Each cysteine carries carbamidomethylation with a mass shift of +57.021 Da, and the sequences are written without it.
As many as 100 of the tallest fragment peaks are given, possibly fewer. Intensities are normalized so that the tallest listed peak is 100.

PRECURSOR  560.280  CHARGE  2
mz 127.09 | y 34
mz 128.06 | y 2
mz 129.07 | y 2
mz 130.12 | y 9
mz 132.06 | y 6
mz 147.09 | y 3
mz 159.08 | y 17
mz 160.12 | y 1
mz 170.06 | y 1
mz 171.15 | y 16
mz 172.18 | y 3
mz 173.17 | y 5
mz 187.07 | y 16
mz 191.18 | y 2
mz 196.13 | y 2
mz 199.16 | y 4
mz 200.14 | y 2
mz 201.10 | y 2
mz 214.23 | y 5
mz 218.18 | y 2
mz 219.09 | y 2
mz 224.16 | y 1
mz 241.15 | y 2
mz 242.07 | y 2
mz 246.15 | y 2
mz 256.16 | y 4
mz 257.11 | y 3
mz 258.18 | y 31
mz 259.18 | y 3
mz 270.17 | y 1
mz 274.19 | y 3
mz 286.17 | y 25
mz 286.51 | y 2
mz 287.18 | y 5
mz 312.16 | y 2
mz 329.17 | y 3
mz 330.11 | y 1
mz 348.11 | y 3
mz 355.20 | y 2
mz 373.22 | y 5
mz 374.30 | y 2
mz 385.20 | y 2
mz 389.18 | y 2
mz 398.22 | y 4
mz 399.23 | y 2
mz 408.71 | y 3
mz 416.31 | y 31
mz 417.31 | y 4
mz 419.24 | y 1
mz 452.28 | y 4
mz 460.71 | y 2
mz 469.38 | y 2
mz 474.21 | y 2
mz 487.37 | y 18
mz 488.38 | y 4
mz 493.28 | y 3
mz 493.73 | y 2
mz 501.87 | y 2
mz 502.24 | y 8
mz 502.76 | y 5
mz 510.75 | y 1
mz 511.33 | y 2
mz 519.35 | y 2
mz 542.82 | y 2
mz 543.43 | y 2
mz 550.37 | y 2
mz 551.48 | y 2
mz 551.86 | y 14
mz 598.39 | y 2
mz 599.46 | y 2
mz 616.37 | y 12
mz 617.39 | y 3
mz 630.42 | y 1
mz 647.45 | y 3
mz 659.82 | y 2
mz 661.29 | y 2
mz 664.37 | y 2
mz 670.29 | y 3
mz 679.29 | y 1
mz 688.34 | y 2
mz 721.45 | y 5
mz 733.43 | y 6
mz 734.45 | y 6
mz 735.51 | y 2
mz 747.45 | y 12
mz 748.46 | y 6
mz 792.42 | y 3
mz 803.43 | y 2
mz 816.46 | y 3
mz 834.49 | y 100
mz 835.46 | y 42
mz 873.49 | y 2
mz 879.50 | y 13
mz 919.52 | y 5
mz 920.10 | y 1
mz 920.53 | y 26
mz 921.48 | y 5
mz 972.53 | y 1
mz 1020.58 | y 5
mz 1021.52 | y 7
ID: VWSMEAPTAK
Confidence: secure
PTMs: none
Formula: C50H78N12O15S
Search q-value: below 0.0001
Species: Nitrosopumilus maritimus
Neutral mass: 1118.545 Da
Identified fragments: 147.09 is y1 +K, 416.31 is y4 +PTA, 487.37 is y5 +A, 616.37 is y6 +E, 747.45 is y7 +M, 834.49 is y8 +S, 1020.58 is y9 +W, 286.17 is b2 +VW, 373.22 is b3 +S, 130.12 is y1-NH3, 201.10 is y2-NH3, 398.22 is y4-H2O, 598.39 is y6-H2O, 816.46 is y8-H2O, 355.20 is b3-H2O, 258.18 is a2, 159.08 is immonium W, 374.30 is b3 isotope, 417.31 is y4 isotope, 488.38 is y5 isotope, 617.39 is y6 isotope, 748.46 is y7 isotope, 835.46 is y8 isotope

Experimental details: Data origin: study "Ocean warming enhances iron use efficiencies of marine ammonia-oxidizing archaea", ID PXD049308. Derived from Nitrosopumilus maritimus SCM1. Recorded for this sample: strain: SCM1; material: whole cells; medium: trace metal clean medium with 1 mM ammonia. Digestion: trypsin. Spectra from Orbitrap Fusion. Fragment m/z values are accurate only to about 0.5.